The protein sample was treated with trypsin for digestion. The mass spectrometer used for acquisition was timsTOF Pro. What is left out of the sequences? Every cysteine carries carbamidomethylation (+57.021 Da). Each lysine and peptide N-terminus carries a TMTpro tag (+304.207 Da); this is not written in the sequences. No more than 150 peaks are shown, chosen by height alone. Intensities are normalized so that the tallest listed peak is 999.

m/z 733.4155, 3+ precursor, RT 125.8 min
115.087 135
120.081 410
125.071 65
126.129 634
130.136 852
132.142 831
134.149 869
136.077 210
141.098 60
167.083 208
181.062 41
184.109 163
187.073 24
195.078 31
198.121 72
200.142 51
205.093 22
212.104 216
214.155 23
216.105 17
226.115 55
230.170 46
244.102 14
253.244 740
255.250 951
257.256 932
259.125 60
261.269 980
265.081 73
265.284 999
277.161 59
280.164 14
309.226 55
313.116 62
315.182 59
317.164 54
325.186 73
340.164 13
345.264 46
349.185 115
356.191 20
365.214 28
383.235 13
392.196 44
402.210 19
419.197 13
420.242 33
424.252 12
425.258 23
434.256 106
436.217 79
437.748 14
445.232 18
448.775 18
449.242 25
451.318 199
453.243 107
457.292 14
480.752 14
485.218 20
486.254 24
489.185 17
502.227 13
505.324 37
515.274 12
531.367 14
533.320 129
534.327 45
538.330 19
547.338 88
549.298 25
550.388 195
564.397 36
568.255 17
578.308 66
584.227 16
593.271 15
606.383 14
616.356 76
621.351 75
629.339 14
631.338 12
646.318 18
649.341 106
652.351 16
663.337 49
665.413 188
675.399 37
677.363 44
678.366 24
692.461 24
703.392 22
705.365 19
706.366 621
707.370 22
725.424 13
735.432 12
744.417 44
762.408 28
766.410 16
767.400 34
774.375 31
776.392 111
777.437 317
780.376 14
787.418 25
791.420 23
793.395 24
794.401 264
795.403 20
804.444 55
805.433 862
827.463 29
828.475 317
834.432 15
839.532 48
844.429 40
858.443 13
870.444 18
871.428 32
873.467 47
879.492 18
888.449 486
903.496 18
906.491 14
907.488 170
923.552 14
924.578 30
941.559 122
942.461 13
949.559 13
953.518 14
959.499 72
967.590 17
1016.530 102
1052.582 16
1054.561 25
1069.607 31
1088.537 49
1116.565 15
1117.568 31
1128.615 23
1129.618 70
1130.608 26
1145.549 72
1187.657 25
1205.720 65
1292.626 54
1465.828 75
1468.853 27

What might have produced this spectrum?
DGTAGVPNLQLYDVK - high

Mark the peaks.
451.318 y1, 550.388 y2, 665.413 y3, 828.475 y4, 941.559 y5, 1069.607 y6, 420.242 b1, 578.308 b3, 649.341 b4, 706.366 b5, 805.433 b6, 1016.530 b8, 1129.618 b9, 923.552 y5-H2O, 1052.582 y6-NH3, 631.338 b4-H2O, 787.418 b6-H2O, 621.351 a4, 777.437 a6, 325.186 internal PNL, 356.191 internal NLQ, 424.252 internal VPNL, 453.243 internal PNLQ, 136.077 imm(Y), 126.129 tag reporter, 130.136 tag reporter, 132.142 tag reporter, 134.149 tag reporter, 707.370 b5+i
Apparently also in the isolation window: DIPNENELQFQIK (3+), giving 533.320 b2, 692.461 y3, 744.417 b4, 839.532 y4, 967.590 y5